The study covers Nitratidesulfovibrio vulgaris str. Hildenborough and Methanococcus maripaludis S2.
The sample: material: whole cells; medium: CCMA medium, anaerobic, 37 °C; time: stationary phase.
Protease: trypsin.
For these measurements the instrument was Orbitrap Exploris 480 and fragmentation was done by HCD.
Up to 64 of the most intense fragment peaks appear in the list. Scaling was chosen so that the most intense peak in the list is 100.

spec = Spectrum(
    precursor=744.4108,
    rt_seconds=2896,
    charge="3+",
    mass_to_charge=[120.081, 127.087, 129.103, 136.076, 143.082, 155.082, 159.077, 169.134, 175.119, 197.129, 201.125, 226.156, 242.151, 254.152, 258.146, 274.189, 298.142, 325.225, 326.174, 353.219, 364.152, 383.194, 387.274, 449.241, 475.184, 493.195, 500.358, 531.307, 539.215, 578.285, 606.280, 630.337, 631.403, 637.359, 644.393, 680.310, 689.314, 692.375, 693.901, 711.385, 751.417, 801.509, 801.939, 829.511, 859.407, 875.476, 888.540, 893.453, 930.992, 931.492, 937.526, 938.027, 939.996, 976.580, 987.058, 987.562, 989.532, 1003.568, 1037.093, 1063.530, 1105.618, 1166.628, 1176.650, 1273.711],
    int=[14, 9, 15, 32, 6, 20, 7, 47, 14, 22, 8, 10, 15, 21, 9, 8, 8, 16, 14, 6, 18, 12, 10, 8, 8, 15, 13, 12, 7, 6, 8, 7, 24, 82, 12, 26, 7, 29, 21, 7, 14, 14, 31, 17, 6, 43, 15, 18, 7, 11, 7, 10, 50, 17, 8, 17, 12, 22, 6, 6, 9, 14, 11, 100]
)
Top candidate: VGPVEFTDIPAEFGKLWAVR
Conf.: 0.90
Monoisotopic mass: 2230.1786 Da | Share of listed intensity explained: 69% | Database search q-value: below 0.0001 | Taxon: Nitratidesulfovibrio vulgaris | Stretches of unproven order: G14-K15, W17-A18
Ions assigned:
m/z 120.081: immonium F
m/z 127.087: int GP-CO
m/z 129.103: a2
m/z 155.082: int GP
m/z 169.134: int PV-CO
m/z 175.119: y1
m/z 197.129: int PV
m/z 226.156: a3
m/z 254.152: b3
m/z 274.189: y2
m/z 298.142: int PAE
m/z 325.225: a4
m/z 326.174: int PVE
m/z 353.219: b4
m/z 364.152: int FTD
m/z 383.194: int GPVE
m/z 493.195: int EFTD
m/z 531.307: y4
m/z 637.359: y11(2+)
m/z 644.393: y5
m/z 689.314: int PVEFTD
m/z 692.375: y18(3+)
m/z 693.901: y12(2+)
m/z 711.385: y19(3+)
m/z 751.417: y13(2+)
m/z 801.939: y14(2+)
m/z 829.511: y7
m/z 875.476: y15(2+)
m/z 930.992: y16-H2O(2+)
m/z 931.492: y16-NH3(2+)
m/z 939.996: y16(2+)
m/z 976.580: y8
m/z 989.532: y17(2+)
m/z 1105.618: y9
m/z 1176.650: y10
m/z 1273.711: y11